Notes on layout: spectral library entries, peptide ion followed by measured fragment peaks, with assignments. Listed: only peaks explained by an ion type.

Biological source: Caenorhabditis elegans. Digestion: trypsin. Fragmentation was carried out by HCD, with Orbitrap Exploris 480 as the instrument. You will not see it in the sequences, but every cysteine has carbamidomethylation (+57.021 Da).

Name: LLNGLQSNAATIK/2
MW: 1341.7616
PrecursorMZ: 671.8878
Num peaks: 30
129.102 13 y1-H2O
130.086 9 y1-NH3
147.112 17 y1
172.071 15 int. NG
187.143 4 int. TI-CO
199.179 100 a2
200.138 5 int. LN-CO
215.139 5 int. TI
227.174 45 b2
228.132 11 int. LN
260.196 7 y2
285.154 32 int. LNG
341.217 8 b3
361.241 10 y3
381.214 6 b4-NH3
398.238 20 b4
407.721 4 y8-H2O++
432.279 10 y4
503.317 4 y5
549.790 5 y11-H2O++
558.800 4 y11++
663.370 8 p-NH3++
704.390 51 y7
814.437 6 y8-H2O
815.425 20 y8-NH3
832.449 67 y8
945.536 16 y9
1002.552 36 y10
1099.567 13 y11-NH3
1116.590 70 y11
Assignment confidence: 99%

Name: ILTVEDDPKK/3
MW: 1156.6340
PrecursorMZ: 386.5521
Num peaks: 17
129.102 39 y1-H2O
130.085 11 y1-NH3
147.112 23 y1
186.632 30 y3++
199.179 79 a2
227.174 15 b2
275.209 8 y2
360.104 6 int. EDD
372.258 84 y3
415.716 14 y7++
466.244 7 y8++
487.286 11 y4
602.310 24 y5
713.346 15 y6-H2O
731.354 100 y6
830.416 39 y7
931.470 12 y8
Assignment confidence: 99%

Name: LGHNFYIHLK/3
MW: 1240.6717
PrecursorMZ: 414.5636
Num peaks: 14
120.080 100 F immonium
129.102 80 y1-H2O
130.086 30 y1-NH3
136.075 83 Y immonium
143.118 11 a2
147.112 52 y1
171.112 9 b2
260.196 17 y2
397.254 19 y3
510.335 15 y4
673.403 12 y5
732.344 8 b6
820.468 8 y6
934.510 15 y7
Assignment confidence: 99%

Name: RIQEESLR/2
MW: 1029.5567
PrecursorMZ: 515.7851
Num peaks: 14
157.107 9 y1-H2O
158.092 16 y1-NH3
175.118 88 y1
375.234 10 y3
504.274 10 y4
506.774 10 p-H2O++
507.270 100 p-NH3++
527.290 12 b4
656.335 17 b5
743.365 19 b6
761.376 13 y6
828.458 23 a7
856.455 18 b7
874.459 21 y7
Assignment confidence: 99%

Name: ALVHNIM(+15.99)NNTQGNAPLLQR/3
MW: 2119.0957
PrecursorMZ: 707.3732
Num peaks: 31
157.133 11 a2
158.092 4 y1-NH3
175.118 15 y1
185.128 15 b2
186.088 5 int. QG
230.113 5 int. TQ
303.177 14 y2
313.702 25 y5++
416.261 13 y3
421.259 8 b4
529.338 5 y4
535.300 16 b5
553.774 12 b10-H2O++
554.269 18 b10-NH3++
562.778 21 b10++
618.293 6 b11-NH3++
626.394 100 y5
646.805 6 b12-NH3++
648.380 20 b6
697.435 29 y6
747.858 6 b14++
795.422 21 b7
811.469 26 y7
851.469 6 y8-NH3
868.495 79 y8
909.460 11 b8
979.526 10 y9-NH3
996.549 32 y9
1023.504 12 b9
1097.609 10 y10
1107.520 6 b10-NH3
Assignment confidence: 99%

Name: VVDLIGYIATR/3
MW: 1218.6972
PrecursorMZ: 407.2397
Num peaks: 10
136.075 100 Y immonium
171.149 21 a2
175.119 37 y1
199.143 12 b2
230.646 11 y4++
276.167 13 y2
314.169 33 b3
347.202 86 y3
460.285 60 y4
680.368 49 y6
Assignment confidence: 99%